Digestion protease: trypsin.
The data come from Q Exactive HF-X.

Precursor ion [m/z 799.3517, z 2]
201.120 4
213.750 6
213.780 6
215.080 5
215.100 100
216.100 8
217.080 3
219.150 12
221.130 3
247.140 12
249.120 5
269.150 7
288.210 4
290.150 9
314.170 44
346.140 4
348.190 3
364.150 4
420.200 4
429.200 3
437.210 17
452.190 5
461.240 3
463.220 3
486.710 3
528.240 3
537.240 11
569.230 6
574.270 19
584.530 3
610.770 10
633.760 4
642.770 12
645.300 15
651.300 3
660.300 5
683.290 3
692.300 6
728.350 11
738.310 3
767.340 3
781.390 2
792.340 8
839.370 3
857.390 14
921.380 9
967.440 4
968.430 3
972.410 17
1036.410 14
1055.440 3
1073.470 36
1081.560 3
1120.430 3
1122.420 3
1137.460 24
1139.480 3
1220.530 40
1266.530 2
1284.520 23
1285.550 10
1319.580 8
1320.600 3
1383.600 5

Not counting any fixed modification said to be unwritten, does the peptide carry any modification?
Affirmative: oxidation on M8.

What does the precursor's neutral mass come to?
Using (m/z − 1.00728) × 2, the mass is 1596.689 Da.

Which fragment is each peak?
  215.100 b_2
  217.080 internal TD
  249.120 internal FT
  290.150 y_2
  314.170 b_3
  346.140 internal FTD-H2O
  348.190 internal VFT
  364.150 internal FTD
  437.210 y_3
  452.190 y_7-H2O²⁺
  461.240 b_4
  463.220 internal VFTD
  569.230 y_9²⁺
  574.270 y_4
  610.770 y_10-CH4SO²⁺
  633.760 y_10-H2O²⁺
  642.770 y_10²⁺
  645.300 y_5
  660.300 y_11-CH4SO²⁺
  683.290 y_11-H2O²⁺
  692.300 y_11²⁺
  792.340 y_6
  857.390 y_7-CH4SO
  921.380 y_7
  972.410 y_8-CH4SO
  1036.410 y_8
  1120.430 y_9-NH3
  1137.460 y_9
  1220.530 y_10-CH4SO
  1266.530 y_10-H2O
  1284.520 y_10
  1383.600 y_11

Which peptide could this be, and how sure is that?
DVVFTDEM[Oxidation]AHFDR (0.99)

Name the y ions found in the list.
y2, y3, y4, y5, y6, y7, y8, y9, y10 and y11.

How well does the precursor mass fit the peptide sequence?
The calculated value is m/z 799.3512, and the resulting error is +0.6 ppm.

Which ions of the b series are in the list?
b2, b3 and b4.